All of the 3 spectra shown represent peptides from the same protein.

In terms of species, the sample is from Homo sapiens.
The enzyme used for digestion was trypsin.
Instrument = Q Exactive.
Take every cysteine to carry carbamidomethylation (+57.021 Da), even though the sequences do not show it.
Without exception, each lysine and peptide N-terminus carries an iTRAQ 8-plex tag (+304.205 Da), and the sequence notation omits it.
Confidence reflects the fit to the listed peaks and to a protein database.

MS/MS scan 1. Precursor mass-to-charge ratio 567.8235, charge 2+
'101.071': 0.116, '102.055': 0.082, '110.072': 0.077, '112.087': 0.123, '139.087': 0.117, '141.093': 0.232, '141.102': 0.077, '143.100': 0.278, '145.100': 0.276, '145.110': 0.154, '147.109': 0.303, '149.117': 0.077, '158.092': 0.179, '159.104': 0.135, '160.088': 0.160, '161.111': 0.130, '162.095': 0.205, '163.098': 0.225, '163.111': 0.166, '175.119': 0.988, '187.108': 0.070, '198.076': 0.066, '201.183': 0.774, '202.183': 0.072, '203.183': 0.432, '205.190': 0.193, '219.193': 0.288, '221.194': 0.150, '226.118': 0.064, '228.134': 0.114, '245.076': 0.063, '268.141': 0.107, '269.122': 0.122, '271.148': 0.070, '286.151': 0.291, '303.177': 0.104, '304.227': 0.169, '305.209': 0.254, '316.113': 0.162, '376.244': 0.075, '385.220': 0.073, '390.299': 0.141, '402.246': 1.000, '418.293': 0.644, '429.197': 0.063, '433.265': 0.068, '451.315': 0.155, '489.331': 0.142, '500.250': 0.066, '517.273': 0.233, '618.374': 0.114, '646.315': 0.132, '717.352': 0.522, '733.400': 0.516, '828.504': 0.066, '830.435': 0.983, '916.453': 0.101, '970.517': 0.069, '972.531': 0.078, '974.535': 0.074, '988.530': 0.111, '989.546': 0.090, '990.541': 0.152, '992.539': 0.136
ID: LAEDVQR 99%
Fragment annotation:
101.071,immonium Q
102.055,immonium E
112.087,immonium R-NH3
158.092,y1-NH3
175.119,y1
286.151,y2-NH3
303.177,y2
316.113,int(AED)
385.220,y3-NH3
390.299,a1
402.246,y3
418.293,b1
489.331,b2
500.250,y4-NH3
517.273,y4
618.374,b3
646.315,y5
717.352,y6
733.400,b4

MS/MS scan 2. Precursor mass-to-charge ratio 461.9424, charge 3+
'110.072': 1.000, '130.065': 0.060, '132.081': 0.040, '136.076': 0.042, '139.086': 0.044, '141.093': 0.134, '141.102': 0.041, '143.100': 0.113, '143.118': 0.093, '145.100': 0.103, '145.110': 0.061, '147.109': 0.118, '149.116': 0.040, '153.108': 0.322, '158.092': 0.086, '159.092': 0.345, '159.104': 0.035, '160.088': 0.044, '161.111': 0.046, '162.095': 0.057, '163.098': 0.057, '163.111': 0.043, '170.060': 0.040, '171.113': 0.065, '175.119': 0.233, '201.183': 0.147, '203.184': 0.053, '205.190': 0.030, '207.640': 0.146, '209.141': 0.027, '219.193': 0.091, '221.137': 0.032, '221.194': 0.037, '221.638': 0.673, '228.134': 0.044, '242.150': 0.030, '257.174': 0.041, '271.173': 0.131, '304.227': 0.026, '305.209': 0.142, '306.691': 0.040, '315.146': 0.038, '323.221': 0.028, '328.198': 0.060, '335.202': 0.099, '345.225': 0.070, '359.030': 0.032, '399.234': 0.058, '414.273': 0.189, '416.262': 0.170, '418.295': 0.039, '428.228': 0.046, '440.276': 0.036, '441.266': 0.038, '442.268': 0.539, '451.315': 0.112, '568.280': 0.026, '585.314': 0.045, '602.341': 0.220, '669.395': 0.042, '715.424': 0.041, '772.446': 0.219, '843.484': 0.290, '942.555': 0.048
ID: HVAGLWAGLR 99%
Fragment annotation:
110.072,immonium H
143.118,int(VA-CO)
158.092,y1-NH3
159.092,immonium W
171.113,int(VA)
175.119,y1
221.638,b1(2+)
228.134,int(VAG)
242.150,int(AGL)
271.173,b2(2+)
306.691,b3(2+)
315.146,int(WAG)
328.198,y3-NH3
335.202,b4(2+)
345.225,y3
399.234,y4-NH3
414.273,a1
416.262,y4
428.228,int(AGLW)
442.268,b1
585.314,y5-NH3
602.341,y5
669.395,b4
715.424,y6
772.446,y7
843.484,y8
942.555,y9

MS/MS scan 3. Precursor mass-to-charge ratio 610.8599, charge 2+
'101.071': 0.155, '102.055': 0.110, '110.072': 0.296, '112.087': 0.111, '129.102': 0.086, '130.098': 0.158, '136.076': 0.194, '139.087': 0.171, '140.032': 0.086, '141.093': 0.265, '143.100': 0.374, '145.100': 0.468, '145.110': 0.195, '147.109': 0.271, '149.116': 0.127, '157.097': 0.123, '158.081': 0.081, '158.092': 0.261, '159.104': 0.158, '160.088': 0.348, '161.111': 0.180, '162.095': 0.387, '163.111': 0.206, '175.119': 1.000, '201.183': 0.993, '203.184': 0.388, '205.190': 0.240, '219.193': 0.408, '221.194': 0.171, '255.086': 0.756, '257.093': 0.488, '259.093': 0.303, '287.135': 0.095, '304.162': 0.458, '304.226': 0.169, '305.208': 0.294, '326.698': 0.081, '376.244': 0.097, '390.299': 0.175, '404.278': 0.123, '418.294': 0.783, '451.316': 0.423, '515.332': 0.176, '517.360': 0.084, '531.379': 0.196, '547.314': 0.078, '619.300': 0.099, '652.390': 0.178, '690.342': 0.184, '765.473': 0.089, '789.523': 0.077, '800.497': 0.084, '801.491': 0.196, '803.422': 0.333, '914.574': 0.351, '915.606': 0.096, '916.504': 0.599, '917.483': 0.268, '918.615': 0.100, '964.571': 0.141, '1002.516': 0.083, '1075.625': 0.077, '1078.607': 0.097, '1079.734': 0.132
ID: LLASVEER 98%
Fragment annotation:
102.055,immonium E
112.087,immonium R-NH3
158.092,y1-NH3
175.119,y1
287.135,y2-NH3
304.162,y2
390.299,a1
418.294,b1
531.379,b2
619.300,y5
690.342,y6
803.422,y7

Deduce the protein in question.
EMILIN-1 (EMILIN1, Q9Y6C2).

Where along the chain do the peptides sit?
LAEDVQR (206-212), LLASVEER (329-336), HVAGLWAGLR (754-763).

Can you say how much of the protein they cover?
The covered part amounts to 25 of 1016 residues (2%).